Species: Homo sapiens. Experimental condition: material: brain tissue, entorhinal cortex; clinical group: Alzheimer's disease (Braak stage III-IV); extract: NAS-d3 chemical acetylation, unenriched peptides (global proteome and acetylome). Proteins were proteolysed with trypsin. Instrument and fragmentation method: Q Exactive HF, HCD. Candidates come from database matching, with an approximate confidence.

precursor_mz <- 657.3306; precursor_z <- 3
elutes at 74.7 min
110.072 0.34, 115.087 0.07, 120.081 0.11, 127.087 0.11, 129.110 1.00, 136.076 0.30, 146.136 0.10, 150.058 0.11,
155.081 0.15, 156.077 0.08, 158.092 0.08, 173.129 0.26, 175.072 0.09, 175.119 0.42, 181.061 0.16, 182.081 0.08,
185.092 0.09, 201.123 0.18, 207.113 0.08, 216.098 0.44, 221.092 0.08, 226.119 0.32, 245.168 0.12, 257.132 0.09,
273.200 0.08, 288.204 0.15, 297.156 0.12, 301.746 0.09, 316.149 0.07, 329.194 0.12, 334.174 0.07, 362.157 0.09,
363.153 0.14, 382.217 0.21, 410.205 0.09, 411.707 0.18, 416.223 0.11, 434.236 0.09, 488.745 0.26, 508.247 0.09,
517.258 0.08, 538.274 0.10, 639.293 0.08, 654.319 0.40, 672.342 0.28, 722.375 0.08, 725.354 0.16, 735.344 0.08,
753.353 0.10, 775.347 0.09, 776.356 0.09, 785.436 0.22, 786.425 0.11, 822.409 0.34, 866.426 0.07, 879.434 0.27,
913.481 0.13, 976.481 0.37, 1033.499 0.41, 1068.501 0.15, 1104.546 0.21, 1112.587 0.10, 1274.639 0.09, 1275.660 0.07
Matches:
  SQPSPQAGLAGPGPAGYSTAR: 0.99
Elemental formula: C84H132N26O29
Calculated monoisotopic mass: 1968.9654 Da
Explained intensity: 52%
Bond coverage: 12 of 20
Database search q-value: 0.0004
Protein: Synaptojanin-1 (SYNJ1, O43426)
Protein positions: 1175-1195
Measured neutral mass: 1968.970 Da
Residues whose order the peaks leave open: S1-Q2, P3-A7, G16-Y17, S18-A20
Identified fragments: int(GP-CO) 127.087 | imm Y 136.076 | int(GP) 155.081 | y1-NH3 158.092 | y1 175.119 | int(PS) 185.092 | b2 216.098 | int(GY) 221.092 | int(QP) 226.119 | int(PQA) 297.156 | y3-H2O 329.194 | int(QPSP) 410.205 | y8(2+) 411.707 | y4-H2O 416.223 | y4 434.236 | y10(2+) 488.745 | y11-H2O(2+) 508.247 | y11(2+) 517.258 | y6 654.319 | y7 725.354 | b8-H2O 735.344 | b8 753.353 | y8 822.409 | b9 866.426 | y9 879.434 | y10 976.481 | y11 1033.499 | y12 1104.546 | y14 1274.639